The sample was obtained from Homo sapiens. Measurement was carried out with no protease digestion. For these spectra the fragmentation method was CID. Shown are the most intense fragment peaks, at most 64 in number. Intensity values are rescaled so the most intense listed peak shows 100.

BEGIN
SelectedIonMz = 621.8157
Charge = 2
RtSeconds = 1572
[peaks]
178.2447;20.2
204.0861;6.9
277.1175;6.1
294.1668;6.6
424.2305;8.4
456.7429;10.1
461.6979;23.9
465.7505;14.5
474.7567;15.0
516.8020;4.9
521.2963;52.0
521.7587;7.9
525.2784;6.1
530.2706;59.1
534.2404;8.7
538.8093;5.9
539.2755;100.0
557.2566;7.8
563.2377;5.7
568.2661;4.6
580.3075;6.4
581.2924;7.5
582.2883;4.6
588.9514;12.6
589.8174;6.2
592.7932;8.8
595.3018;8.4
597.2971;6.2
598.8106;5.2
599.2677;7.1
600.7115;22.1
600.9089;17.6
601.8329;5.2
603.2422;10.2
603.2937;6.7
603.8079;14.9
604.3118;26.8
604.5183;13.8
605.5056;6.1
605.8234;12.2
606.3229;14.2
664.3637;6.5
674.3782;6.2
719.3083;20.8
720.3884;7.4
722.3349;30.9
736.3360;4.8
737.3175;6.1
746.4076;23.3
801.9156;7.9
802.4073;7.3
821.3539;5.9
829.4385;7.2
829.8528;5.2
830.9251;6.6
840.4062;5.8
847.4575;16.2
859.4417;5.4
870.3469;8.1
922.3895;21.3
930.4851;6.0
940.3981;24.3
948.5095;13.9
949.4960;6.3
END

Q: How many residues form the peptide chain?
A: The peptide is 10 residues long.

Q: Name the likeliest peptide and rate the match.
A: HRINPQTTEF 0.99

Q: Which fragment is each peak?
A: 277.1175: y2-H2O | 294.1668: b2 | 424.2305: b7^2 | 465.7505: b8-H2O^2 | 474.7567: b8^2 | 521.2963: b4 | 530.2706: b9-H2O^2 | 539.2755: b9^2 | 557.2566: int. PQTTE | 722.3349: y6 | 746.4076: b6 | 829.4385: b7-H2O | 847.4575: b7 | 930.4851: b8-H2O | 948.5095: b8

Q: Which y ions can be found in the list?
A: y6.

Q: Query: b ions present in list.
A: b2, b4, b6, b7, b8 and b9.

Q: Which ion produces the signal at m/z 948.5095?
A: m/z 948.5095 = b8; the first 8 residues (HRINPQTT), charge 1+.